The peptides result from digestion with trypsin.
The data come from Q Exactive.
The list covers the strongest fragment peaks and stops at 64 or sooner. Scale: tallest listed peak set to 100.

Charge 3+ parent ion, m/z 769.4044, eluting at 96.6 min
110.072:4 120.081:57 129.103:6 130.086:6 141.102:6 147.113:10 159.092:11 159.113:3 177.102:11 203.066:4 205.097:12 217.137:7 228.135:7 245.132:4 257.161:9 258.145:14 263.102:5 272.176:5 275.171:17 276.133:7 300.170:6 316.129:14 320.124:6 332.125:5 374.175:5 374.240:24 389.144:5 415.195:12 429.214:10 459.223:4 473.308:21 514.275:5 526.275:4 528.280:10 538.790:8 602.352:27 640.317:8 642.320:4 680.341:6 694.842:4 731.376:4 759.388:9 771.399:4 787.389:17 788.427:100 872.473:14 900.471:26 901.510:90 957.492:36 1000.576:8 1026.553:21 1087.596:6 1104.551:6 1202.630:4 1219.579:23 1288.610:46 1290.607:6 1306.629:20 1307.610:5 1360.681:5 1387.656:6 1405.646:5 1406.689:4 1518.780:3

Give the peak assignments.
110.072 (immonium H); 120.081 (immonium F); 129.103 (y1-H2O); 130.086 (y1-NH3); 147.113 (y1); 159.092 (immonium W); 177.102 (GF-CO internal); 203.066 (DS internal); 205.097 (GF internal); 228.135 (VQ internal); 257.161 (y2-H2O); 258.145 (y2-NH3); 263.102 (FD internal); 272.176 (IW-CO internal); 275.171 (y2); 276.133 (b2); 300.170 (IW internal); 316.129 (WE internal); 320.124 (GFD internal); 374.240 (y3); 415.195 (WEV internal); 429.214 (IWE internal); 473.308 (y4); 526.275 (b4); 528.280 (VIWE internal); 602.352 (y5); 640.317 (b6); 694.842 (b13-NH3²⁺); 759.388 (a7); 771.399 (y6-NH3); 787.389 (b7); 788.427 (y6); 872.473 (a8); 900.471 (b8); 901.510 (y7); 957.492 (b9); 1000.576 (y8); 1087.596 (y9); 1104.551 (b10); 1202.630 (y10); 1219.579 (b11); 1288.610 (b12-H2O); 1306.629 (b12); 1387.656 (b13-H2O); 1518.780 (b14)

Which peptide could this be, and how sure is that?
#1 FQLHGGFIGFDSVIWEVVQK (high)

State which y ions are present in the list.
y1, y2, y3, y4, y5, y6, y7, y8, y9 and y10.